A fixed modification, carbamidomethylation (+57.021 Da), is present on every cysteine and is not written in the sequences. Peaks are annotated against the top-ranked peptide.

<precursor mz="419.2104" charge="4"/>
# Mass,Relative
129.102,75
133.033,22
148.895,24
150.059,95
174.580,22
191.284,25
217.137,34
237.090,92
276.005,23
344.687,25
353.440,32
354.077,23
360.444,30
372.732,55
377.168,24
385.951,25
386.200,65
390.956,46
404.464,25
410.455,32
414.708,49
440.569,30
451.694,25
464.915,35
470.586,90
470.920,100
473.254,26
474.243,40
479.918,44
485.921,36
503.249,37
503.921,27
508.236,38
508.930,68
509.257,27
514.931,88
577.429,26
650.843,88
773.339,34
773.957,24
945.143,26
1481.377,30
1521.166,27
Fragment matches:
150.059,y1
237.090,y2
650.843,b10++
508.930,b12+++
414.708,prec-H2O++++
479.918,b11+++
508.236,y8++
773.339,y6
451.694,y7++
Sequence: DKRKMIENERHSM
Confidence in the match: 99%
Mods: none; Calculated monoisotopic mass: 1672.8137 Da; Protein match: Sin3 histone deacetylase corepressor complex component SDS3 isoform X1 (LOC113508796, A0A7E5X3A2); Position in protein: 166-178; Organism: Trichoplusia ni; Peptide ends: one end was not made by the enzyme; Residues the ladder does not order: D1-M5, N8-R10

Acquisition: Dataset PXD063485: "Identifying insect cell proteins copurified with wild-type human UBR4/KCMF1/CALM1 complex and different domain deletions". Derived from Trichoplusia ni. Recorded for this sample: strain: High Five cells; material: purified recombinant human UBR4/KCMF1/CALM1 complex with copurified insect proteins; extract: HisTrap affinity and size-exclusion purification. Proteins were proteolysed with Asp-N. Instrument: Orbitrap Exploris 480; fragmentation: HCD.